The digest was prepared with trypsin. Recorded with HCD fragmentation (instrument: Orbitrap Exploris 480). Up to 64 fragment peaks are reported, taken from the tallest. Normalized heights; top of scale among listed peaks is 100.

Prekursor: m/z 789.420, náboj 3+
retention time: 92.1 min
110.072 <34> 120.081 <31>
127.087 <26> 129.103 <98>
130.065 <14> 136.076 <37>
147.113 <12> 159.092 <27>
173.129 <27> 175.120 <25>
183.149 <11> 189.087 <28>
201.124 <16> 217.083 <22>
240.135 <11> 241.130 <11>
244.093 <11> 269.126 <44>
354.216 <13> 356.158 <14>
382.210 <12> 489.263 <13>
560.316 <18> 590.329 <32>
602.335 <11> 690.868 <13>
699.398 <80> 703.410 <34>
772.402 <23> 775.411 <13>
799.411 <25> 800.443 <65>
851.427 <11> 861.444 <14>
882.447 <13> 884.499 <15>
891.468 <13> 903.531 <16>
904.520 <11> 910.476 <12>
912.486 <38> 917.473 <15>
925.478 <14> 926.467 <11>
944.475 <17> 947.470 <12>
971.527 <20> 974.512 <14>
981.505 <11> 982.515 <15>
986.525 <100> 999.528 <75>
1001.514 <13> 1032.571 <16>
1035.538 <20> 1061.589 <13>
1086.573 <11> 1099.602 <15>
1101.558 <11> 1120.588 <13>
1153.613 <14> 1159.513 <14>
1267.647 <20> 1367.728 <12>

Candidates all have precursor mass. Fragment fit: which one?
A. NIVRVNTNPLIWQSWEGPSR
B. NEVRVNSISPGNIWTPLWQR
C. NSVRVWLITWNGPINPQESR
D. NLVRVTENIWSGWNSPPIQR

The answer is NEVRVNSISPGNIWTPLWQR, option B.

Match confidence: 99%
Peaks accounted for: 986.525 (y7); 699.398 (y5); 999.528 (b9); 800.443 (y6); 269.126 (PGN internal); 912.486 (b8); 159.092 (imm(W)); 173.129 (SI-CO internal); 175.120 (y1); 799.411 (b7); 971.527 (a9); 1267.647 (b12); 201.124 (SI internal); 1099.602 (y8); 884.499 (a8); 356.158 (SPGN internal); 1153.613 (b11); 775.411 (y13-H2O²⁺); 690.868 (b13²⁺); 489.263 (y3); 382.210 (PGNI internal); 1367.728 (y11); 241.130 (b4-H2O²⁺); 244.093 (b2); 981.505 (b9-H2O)